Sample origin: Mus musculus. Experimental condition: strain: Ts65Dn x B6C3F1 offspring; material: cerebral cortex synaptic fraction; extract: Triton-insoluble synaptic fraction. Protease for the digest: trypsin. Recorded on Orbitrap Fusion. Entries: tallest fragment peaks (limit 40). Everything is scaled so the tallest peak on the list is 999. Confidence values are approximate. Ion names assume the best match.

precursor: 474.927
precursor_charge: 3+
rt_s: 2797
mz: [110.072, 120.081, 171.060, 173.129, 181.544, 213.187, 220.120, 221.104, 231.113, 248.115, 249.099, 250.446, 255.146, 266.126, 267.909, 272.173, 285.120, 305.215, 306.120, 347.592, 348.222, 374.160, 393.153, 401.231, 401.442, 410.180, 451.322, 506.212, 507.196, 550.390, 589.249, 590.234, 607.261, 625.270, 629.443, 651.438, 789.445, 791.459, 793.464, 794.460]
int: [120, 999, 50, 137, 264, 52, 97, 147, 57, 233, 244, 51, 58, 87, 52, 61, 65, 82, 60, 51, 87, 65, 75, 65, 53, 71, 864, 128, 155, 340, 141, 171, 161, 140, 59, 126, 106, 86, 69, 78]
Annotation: 451.322 y(1) +K[TMTpro]; 550.390 y(2) +V; 651.438 y(3) +T; 266.126 b(2) +QH; 410.180 b(4) +GS; 625.270 b(6) +NT; 248.115 b(2)-H2O; 249.099 b(2)-NH3; 306.120 b(3)-NH3; 393.153 b(4)-NH3; 506.212 b(5)-H2O; 507.196 b(5)-NH3; 607.261 b(6)-H2O; 110.072 H immonium; 120.081 F immonium; 305.215 whole tag
Best match: QHGSNTFTVK[TMTpro]
How sure: 99%
Molecular formula: C56[13C]7H100N16[15N]2O19; Cleavages seen: 6 of 9; Source protein: Myc box-dependent-interacting protein 1 (Bin1, O08539); Order not fixed by the main ion series: Q1-H2, G3-S4, N5-T6